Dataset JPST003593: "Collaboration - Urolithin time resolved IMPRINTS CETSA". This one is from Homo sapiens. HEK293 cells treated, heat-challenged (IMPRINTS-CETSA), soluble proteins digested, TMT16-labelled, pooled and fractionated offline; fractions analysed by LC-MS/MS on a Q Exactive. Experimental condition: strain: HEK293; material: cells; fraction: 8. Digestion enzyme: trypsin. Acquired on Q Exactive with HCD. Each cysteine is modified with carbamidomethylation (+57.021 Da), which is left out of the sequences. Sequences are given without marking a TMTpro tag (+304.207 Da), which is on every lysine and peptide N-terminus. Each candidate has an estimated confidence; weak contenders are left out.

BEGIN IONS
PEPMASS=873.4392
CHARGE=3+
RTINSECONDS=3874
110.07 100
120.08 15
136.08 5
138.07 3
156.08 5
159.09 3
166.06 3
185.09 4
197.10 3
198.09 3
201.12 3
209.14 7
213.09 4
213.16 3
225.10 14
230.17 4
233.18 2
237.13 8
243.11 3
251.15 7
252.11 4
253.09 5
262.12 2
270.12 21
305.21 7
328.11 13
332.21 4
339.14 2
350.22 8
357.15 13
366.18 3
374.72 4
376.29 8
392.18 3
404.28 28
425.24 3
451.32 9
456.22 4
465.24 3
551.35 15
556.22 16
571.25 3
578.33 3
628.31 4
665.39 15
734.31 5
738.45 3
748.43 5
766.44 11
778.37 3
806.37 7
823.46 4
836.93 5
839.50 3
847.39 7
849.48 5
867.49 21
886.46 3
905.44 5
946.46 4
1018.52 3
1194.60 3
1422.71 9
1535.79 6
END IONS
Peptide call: VFNTTPDDLDLHVIYDVSHN, probability 0.99
Calculated monoisotopic mass: 2617.2985 Da
Share of listed intensity explained: 85%
Backbone bonds with an ion: 15 of 19
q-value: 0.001
From protein: RNA-splicing ligase RtcB homolog (RTCB, Q9Y3I0)
Residues: 335-354
Taxon: Homo sapiens
Order not fixed by the main ion series: P6-D8, L9-D10, H19-N20
Matched peaks:
110.07	immonium H
120.08	immonium F
136.08	immonium Y
185.09	int. PD-CO
197.10	int. SH-CO
209.14	int. HV-CO
213.09	int. PD
213.16	int. VI
225.10	int. SH
237.13	int. HV
251.15	int. LH
252.11	y2-H2O+
253.09	y2-NH3+
262.12	int. FN
270.12	y2+
305.21	cleaved tag
328.11	int. PDD
339.14	y3-H2O+
350.22	int. LHV
357.15	y3+
366.18	int. DLH
376.29	a1+
392.18	int. IYD
404.28	b1+
456.22	y4+
465.24	int. DLHV
551.35	b2+
556.22	int. PDDLD
571.25	y5+
665.39	b3+
734.31	y6+
738.45	a4+
748.43	b4-H2O+
766.44	b4+
836.93	b12++
839.50	a5+
847.39	y7+
849.48	b5-H2O+
867.49	b5+
886.46	b13++
946.46	y8+
1194.60	b8+
1422.71	b10+
1535.79	b11+